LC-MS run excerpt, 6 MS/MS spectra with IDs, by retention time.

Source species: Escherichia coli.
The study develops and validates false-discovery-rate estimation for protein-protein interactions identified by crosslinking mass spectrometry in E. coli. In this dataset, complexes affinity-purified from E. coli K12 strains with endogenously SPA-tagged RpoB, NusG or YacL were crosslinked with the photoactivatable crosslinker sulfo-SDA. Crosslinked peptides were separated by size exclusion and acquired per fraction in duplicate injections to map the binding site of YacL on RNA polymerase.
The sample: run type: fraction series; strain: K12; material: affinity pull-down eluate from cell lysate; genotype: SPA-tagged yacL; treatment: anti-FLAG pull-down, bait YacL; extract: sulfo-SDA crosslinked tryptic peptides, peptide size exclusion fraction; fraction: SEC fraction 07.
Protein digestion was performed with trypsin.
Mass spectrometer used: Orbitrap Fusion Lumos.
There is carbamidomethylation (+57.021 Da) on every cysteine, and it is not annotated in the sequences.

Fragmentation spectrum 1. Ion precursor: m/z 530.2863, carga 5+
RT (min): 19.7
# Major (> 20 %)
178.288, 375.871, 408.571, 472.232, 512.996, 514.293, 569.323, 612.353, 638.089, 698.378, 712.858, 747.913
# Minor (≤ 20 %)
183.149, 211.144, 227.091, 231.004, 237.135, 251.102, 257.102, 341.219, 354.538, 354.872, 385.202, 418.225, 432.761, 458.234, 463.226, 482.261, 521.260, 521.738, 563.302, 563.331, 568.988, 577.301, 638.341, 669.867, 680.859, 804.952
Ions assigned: y3 +PPK (341.219), y8++ (432.761), y9++ +Y (514.293), y11++ +PV (612.353), y11+++ (408.571), y12++ +D (669.867), y13++ +G (698.378), y14++ +V (747.913), y16+++ +PL (568.988), b2 +VH (237.135), b8++ (472.232), b10++ +PL (577.301), b10+++ (385.202), b11+++ +V (418.225), b13++ +GD (712.858), b8-H2O++ (463.226), int PL-CO (183.149), int PL (211.144), int PLVGD (482.261), y16+++ isotope (569.323)
Shortlist:
1) VHM(ox)AHITHPLVGDPVYGGRPRPPK, probability 0.90
Molecular formula: C119H187N37O30S; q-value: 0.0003; Species: Escherichia coli

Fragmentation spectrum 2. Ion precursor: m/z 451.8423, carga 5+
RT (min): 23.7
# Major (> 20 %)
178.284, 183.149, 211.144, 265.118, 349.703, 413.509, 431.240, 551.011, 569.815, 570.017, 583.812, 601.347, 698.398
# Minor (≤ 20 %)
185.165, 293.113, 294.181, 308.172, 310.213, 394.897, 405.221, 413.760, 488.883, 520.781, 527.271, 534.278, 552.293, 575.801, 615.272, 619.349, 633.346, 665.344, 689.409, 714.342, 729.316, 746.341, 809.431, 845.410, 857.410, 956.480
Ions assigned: y2 +FK (294.181), y3 +H (431.240), y5 +GL (601.347), y6 +P (698.398), y6++ (349.703), b6 (714.342), b8 +NK (956.480), b9++ +P (527.271), b10++ +L (583.812), b11++ +V (633.346), y7-H2O (809.431), y7-H2O++ (405.221), a2 (185.165), int PL-CO (183.149), int PL (211.144), int YE-CO (265.118), int YE (293.113), int GLH (308.172), int PLV (310.213), int PGLHF (552.293)
Shortlist:
1) VLRDDDNKPLVYEPGLHFK, probability 0.99
Molecular formula: C103H159N27O30; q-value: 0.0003; Species: Escherichia coli

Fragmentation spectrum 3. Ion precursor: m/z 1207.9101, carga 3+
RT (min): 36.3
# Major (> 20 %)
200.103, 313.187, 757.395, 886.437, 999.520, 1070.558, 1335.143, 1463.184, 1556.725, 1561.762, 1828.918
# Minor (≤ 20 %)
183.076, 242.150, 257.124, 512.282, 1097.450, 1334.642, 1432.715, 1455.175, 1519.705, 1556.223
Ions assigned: y7 (757.395), y8 +E (886.437), y9 +L (999.520), y10 +A (1070.558), y13 +AYQ (1432.715), y14 +E (1561.762), y17 +PAV (1828.918), y25++ (1334.642), y27++ +PC (1463.184), b2 +AQ (200.103), b3 +L (313.187), b5 +QA (512.282), b2-NH3 (183.076), int QL (242.150), int QAG (257.124), y25++ isotope (1335.143)
Shortlist:
1) AQLQAGQPCPLCGSTSHPAVEAYQALEPGVNQSR, probability 0.90
Molecular formula: C152H241N47O52S2; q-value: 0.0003; Species: Escherichia coli

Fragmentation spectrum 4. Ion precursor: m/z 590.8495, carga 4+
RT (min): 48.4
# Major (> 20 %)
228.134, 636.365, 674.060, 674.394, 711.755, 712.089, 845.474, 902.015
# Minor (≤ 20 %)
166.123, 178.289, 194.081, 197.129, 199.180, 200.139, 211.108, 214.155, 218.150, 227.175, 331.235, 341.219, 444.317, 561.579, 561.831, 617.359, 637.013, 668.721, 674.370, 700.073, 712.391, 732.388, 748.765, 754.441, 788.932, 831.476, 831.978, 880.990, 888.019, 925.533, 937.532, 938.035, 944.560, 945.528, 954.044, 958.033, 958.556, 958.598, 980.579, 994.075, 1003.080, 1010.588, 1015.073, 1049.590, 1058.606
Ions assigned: y2 +AK (218.150), y3 +L (331.235), y3++ (166.123), y4 +I (444.317), y17++ (925.533), y17+++ (617.359), y18++ +G (954.044), y18+++ (636.365), y19++ +L (1010.588), y19+++ (674.060), y20+++ +L (711.755), y21+++ +Q (754.441), b2 +VQ (228.134), b3 +L (341.219), y18-NH3++ (945.528), b2-NH3 (211.108), a2 (200.139), int LL-CO (199.180), int LL (227.175), y19+++ isotope (674.394), y20+++ isotope (712.089)
Shortlist:
1) VQLLGSGSILRHVREAAEILAK, probability 0.90
Molecular formula: C104H182N32O30; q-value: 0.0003; Species: Escherichia coli

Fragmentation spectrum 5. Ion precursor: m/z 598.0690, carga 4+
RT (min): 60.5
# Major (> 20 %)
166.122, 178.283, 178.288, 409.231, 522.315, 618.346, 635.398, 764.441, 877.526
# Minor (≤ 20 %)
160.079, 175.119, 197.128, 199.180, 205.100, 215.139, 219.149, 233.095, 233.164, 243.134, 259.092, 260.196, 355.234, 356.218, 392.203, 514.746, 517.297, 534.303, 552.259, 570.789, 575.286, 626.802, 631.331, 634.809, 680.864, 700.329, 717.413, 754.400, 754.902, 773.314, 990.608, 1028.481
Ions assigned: y1 +R (175.119), y3 +PH (409.231), y4 +L (522.315), y5 +L (635.398), y6 +E (764.441), y7 +L (877.526), y8 +I (990.608), b2 +MT (233.095), b9 (1028.481), b9++ (514.746), b12++ +IEE (700.329), y3-NH3 (392.203), b11-H2O++ (626.802), a2 (205.100), int TL-H2O (197.128), int TL (215.139), int IE (243.134), int EE (259.092), int LQI (355.234), int EIL (356.218)
Shortlist:
1) MTTNTHTLQIEEILELLPHR, probability 0.90
Molecular formula: C104H173N29O33S; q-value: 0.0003; Species: Escherichia coli

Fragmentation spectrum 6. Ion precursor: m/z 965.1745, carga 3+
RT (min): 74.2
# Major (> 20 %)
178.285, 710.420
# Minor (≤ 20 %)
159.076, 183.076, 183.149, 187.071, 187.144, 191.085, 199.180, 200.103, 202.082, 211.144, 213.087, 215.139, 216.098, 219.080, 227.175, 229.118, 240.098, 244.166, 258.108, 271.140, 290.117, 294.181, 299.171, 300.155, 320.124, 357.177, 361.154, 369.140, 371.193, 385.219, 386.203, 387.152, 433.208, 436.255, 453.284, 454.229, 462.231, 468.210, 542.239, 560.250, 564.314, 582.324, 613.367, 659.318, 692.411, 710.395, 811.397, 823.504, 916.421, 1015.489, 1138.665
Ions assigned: y5 (613.367), y6 +P (710.420), y7 +L (823.504), b2 +SM (219.080), b3 +A (290.117), b4 +A (361.154), b6 +QA (560.250), b7 +V (659.318), b9 +EQ (916.421), b10 +V (1015.489), y3-H2O (385.219), y3-NH3 (386.203), b6-H2O (542.239), a2 (191.085), int LP-CO (183.149), int IL-CO (199.180), int AQ (200.103), int SN (202.082), int LP (211.144), int QS (216.098), int IL (227.175), int VE (229.118), int EQ-H2O (240.098), int EQ (258.108), int AAQ (271.140), int QAV (299.171), int AVE (300.155), int VEQ (357.177), int PPLQ (436.255), int PPLQQ (564.314)
Shortlist:
1) SMAAQAVEQVVEQGQSLSNILPPLQQK, probability 0.90
Molecular formula: C124H209N35O42S; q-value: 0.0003; Species: Escherichia coli